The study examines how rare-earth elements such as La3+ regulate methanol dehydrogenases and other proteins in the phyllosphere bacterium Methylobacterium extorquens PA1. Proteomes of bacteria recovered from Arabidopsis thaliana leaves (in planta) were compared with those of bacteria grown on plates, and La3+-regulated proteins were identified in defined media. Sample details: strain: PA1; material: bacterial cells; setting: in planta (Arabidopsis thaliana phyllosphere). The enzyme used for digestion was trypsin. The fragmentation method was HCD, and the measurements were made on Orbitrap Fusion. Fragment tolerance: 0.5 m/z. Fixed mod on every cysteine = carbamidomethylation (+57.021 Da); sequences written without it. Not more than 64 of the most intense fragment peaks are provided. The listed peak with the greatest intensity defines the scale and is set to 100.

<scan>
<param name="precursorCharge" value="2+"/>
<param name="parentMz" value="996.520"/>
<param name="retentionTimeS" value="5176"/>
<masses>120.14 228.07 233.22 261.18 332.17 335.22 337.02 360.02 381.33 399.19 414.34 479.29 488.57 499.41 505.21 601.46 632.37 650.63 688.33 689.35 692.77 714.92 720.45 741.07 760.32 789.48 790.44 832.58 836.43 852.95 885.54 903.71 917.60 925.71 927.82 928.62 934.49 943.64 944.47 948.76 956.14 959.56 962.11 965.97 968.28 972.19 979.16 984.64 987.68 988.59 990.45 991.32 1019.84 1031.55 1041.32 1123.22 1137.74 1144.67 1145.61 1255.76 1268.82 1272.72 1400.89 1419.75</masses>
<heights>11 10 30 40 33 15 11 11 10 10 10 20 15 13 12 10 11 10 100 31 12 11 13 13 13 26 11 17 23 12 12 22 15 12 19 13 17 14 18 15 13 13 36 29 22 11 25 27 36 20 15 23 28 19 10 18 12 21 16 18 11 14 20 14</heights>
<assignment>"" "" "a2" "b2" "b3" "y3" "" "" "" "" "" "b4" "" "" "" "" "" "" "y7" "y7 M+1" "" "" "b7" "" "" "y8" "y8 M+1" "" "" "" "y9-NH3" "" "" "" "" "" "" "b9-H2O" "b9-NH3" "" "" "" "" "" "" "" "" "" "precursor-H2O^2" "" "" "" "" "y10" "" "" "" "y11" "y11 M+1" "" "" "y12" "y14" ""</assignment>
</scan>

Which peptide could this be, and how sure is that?
M(ox)LAFLGAQLELTPGAQGMK
P(correct): 99%

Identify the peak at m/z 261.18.
Ion: b2. m/z: 261.18. Corresponds to the first 2 residues (ML), charge 1+.

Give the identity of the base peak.
The m/z 688.33 peak is y7, meaning the last 7 residues (PGAQGMK), charge 1+.

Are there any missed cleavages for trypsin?
It has none.

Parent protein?
cysteine synthase (BK022_11395, A0A1S1P688), residues 122 to 140; it is shared, with other genes numbering 1.